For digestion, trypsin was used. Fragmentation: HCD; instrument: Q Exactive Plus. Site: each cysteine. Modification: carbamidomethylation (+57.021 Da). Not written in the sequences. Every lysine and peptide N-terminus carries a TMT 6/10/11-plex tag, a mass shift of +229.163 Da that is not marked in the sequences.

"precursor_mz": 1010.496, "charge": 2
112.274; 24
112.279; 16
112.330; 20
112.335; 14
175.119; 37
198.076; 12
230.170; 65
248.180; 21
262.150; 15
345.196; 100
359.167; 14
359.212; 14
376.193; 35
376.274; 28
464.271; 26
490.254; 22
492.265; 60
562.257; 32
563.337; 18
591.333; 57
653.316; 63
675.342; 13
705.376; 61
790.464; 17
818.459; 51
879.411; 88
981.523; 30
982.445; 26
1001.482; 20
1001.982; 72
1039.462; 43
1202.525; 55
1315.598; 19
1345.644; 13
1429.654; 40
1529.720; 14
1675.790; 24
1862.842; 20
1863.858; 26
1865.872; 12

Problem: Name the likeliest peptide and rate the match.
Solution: DFVNLYGCFIGENSR
Est. probability: 0.99

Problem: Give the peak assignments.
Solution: {"y1 +R": 175.119, "y2 +S": 262.150, "y3 +N": 376.193, "y5 +GE": 562.257, "y6 +I": 675.342, "y8 +CF": 982.445, "y9 +G": 1039.462, "y10 +Y": 1202.525, "y11 +L": 1315.598, "y12 +N": 1429.654, "y14 +FV": 1675.790, "b1 +D": 345.196, "b2 +F": 492.265, "b3 +V": 591.333, "b4 +N": 705.376, "b5 +L": 818.459, "b6 +Y": 981.523, "b9 +GCF": 1345.644, "y3-17": 359.167, "a2": 464.271, "a3": 563.337, "a5": 790.464, "p-18^2+": 1001.482, "p-17^2+": 1001.982, "whole tag": 230.170}

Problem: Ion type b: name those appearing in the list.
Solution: b1, b2, b3, b4, b5, b6 and b9.

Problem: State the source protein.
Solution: N-acetyltransferase (E8L03_01800, A0ABX6ND67), residues 20 to 34 (other genes whose proteins hold it: 1).

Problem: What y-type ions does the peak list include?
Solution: y1, y2, y3, y5, y6, y8, y9, y10, y11, y12 and y14.

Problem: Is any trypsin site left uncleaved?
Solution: Missed cleavages: none.